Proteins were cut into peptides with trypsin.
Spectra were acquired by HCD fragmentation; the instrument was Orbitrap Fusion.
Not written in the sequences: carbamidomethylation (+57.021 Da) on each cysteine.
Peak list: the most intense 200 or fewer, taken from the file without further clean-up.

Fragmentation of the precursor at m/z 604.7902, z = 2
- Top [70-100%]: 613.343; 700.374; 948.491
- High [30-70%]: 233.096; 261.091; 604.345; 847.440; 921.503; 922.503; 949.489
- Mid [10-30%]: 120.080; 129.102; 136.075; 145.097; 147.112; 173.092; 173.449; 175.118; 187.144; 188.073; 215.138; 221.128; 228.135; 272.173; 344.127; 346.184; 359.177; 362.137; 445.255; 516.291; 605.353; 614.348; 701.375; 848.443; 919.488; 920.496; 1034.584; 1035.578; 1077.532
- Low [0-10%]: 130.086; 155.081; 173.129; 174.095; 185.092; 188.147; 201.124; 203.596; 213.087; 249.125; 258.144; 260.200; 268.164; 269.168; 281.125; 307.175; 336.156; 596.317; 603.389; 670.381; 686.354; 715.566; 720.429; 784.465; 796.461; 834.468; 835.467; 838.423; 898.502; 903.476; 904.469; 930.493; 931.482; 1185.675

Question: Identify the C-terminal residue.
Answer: Arginine [R].

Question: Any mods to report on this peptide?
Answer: No, none to report.

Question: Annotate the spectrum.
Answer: 175.12 is y(1) | 346.18 is y(3) | 445.26 is y(4) | 516.29 is y(5) | 613.34 is y(6) | 307.18 is y(6)(2+) | 700.37 is y(7) | 847.44 is y(8) | 948.49 is y(9) | 1077.53 is y(10) | 261.09 is b(2) | 362.14 is b(3) | 596.32 is y(6)-NH3 | 344.13 is b(3)-H2O | 233.10 is a(2) | 185.09 is int(SP) | 221.13 is int(TF-CO) | 228.14 is int(AVG) | 249.13 is int(TF) | 268.16 is int(PAV) | 336.16 is int(TFS) | 120.08 is F immonium | 614.35 is y(6)+i | 701.38 is y(7)+i | 848.44 is y(8)+i | 949.49 is y(9)+i

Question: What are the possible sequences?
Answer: METFSPAVGNR
Match probability: 99%